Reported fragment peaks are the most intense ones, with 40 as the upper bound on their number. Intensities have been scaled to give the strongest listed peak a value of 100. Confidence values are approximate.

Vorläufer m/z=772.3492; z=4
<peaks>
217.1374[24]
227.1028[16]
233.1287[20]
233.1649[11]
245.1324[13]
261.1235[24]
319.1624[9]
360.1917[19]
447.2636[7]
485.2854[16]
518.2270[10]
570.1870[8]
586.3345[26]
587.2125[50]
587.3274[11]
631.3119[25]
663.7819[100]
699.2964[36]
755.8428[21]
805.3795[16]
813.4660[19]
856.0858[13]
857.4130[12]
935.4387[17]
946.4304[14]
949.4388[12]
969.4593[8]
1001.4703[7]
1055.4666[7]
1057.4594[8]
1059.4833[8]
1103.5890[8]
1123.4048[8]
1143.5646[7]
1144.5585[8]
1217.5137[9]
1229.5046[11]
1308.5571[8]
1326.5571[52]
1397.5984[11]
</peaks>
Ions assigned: 217.1374 a2, 227.1028 internal-PE, 233.1287 internal-PY-CO, 245.1324 b2, 261.1235 internal-PY, 319.1624 y3, 360.1917 internal-PYV, 447.2636 y4, 518.2270 b5, 587.2125 internal-PEMND, 631.3119 b6, 663.7819 y12(2+), 699.2964 y13(2+), 755.8428 y14(2+), 805.3795 y15(2+), 857.4130 b8, 935.4387 y17(2+), 1057.4594 y9, 1217.5137 b11, 1229.5046 y11, 1308.5571 y12-H2O, 1326.5571 y12, 1397.5984 y13
Proposed peptide: MLESGLPEMNDPYVLAPGDDDDHQKDGK
Posterior probability: 0.90
Close rivals: none close
Calculated monoisotopic mass: 3085.3645 Da
Error: +1.0 ppm
Bond coverage: 13 of 27
Observed mass: 3085.368 Da
Order not shown by the fragments: M1-L2, E3-G5, P7-E8, M9-D11, P12-Y13, G18-D19, D20-Q24, D26-K28

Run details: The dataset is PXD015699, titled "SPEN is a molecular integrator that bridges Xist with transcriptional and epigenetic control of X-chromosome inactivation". Material from Mus musculus was analysed. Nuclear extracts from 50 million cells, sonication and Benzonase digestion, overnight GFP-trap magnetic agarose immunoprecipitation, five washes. Recorded for this sample: material: nuclear extract; extract: GFP-trap immunoprecipitate. Digestion of the proteins employed trypsin. Acquired on Q Exactive HF-X with HCD.